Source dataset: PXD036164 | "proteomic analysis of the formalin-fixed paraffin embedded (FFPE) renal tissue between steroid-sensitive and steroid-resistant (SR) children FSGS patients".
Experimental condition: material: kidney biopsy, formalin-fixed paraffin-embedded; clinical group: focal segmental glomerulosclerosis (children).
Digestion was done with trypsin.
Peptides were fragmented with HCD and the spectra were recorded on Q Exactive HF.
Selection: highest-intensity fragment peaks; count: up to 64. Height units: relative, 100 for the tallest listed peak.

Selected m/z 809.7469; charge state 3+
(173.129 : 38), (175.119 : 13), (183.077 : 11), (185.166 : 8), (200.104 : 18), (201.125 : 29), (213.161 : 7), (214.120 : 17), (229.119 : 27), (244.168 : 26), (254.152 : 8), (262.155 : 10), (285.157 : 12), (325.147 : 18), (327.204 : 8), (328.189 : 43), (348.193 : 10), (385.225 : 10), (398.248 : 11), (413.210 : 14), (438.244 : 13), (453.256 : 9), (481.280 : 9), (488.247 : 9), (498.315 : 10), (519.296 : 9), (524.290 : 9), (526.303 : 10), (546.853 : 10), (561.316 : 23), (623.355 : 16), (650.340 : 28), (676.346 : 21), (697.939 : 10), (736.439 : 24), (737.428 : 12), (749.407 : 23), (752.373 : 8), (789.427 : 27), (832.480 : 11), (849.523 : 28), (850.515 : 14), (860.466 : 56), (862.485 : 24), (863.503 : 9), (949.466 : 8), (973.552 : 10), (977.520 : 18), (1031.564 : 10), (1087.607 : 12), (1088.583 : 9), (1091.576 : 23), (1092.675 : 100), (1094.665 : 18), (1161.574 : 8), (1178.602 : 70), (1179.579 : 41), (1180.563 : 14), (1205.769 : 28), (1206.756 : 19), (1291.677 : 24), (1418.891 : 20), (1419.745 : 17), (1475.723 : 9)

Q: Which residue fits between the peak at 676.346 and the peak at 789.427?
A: Peak-to-peak difference 113.081; matches leucine or isoleucine (L/I), residue mass 113.084.

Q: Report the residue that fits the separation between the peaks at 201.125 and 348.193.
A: A difference of 147.068 is observed; it matches phenylalanine (F), residue mass 147.068.

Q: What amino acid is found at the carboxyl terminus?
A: Arginine (R).

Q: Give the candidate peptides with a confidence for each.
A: TVFASISM[Oxidation]VGPSM[Oxidation]NLALDWISR
Est. probability: 99%

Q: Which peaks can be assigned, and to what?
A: 860.466 = y7; 173.129 = a2; 201.125 = b2; 789.427 = y6; 561.316 = y4; 676.346 = y5; 175.119 = y1; 1087.607 = y9; 973.552 = y8; 348.193 = b3; 262.155 = y2; 488.247 = b5-H2O; 1475.723 = y13; 254.152 = internal VGP